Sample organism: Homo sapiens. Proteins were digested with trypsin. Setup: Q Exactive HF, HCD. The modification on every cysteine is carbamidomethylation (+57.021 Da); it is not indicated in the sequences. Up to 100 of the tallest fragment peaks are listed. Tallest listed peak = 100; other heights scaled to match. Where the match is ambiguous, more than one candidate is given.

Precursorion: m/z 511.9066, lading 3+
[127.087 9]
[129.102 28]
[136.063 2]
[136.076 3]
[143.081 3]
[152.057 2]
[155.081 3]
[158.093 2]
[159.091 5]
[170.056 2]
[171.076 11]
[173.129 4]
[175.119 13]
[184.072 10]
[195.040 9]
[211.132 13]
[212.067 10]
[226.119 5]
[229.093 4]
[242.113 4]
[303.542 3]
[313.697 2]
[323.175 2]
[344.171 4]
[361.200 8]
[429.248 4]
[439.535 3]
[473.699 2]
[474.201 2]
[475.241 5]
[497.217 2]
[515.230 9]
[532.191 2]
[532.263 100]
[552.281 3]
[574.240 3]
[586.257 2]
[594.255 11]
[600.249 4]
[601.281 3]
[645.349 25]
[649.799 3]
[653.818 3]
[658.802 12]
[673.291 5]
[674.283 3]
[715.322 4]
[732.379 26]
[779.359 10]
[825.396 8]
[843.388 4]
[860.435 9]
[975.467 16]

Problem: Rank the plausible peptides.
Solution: NNSDKDQSLGNWR [0.99]

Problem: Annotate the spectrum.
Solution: 175.119 (y_1 +R), 361.200 (y_2 +W), 475.241 (y_3 +N), 532.263 (y_4 +G), 645.349 (y_5 +L), 323.175 (y_5^2), 732.379 (y_6 +S), 860.435 (y_7 +Q), 975.467 (y_8 +D), 552.281 (y_9^2 +K), 229.093 (b_2 +NN), 674.283 (b_6), 158.093 (y_1-17), 344.171 (y_2-17), 515.230 (y_4-17), 601.281 (y_10-17^2), 212.067 (b_2-17), 159.091 (immonium W)

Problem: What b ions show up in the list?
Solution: b2 and b6.

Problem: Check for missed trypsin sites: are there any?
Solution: Missed cleavages: 1; C-terminal to K5.